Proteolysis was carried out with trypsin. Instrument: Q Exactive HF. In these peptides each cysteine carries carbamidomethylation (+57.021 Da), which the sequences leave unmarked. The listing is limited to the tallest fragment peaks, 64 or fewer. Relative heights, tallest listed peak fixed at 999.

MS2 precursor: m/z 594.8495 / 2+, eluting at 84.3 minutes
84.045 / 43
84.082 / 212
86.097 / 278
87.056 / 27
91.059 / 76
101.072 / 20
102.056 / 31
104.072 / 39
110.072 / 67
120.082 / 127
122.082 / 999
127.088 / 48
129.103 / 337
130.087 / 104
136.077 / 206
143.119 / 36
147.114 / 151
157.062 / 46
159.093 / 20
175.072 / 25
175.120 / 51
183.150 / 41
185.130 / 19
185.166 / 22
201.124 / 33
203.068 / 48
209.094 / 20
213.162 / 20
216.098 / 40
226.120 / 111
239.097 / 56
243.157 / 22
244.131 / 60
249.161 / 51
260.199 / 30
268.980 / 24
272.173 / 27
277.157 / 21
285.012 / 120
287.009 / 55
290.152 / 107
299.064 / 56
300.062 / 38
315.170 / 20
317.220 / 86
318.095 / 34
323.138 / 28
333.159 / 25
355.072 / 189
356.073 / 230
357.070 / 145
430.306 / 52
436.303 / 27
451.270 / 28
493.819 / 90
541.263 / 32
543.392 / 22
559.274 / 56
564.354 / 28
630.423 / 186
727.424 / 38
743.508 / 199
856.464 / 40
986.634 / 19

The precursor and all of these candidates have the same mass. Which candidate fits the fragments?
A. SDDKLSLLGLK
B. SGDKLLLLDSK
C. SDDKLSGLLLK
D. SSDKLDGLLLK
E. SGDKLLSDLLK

The answer is A. The matched b and y ions number 13 for A, 2 for B, 11 for C, 4 for D and 2 for E.

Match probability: 99%
Annotation: 84.082 (Imm-K-NH3), 86.097 (Imm-L/I), 129.103 (y_1-H2O), 130.087 (y_1-NH3), 147.114 (y_1), 175.072 (a_2), 203.068 (b_2), 260.199 (y_2), 317.220 (y_3), 318.095 (b_3), 430.306 (y_4), 436.303 (y_8++), 493.819 (y_9++), 541.263 (b_5-H2O), 543.392 (y_5), 559.274 (b_5), 630.423 (y_6), 743.508 (y_7), 986.634 (y_9)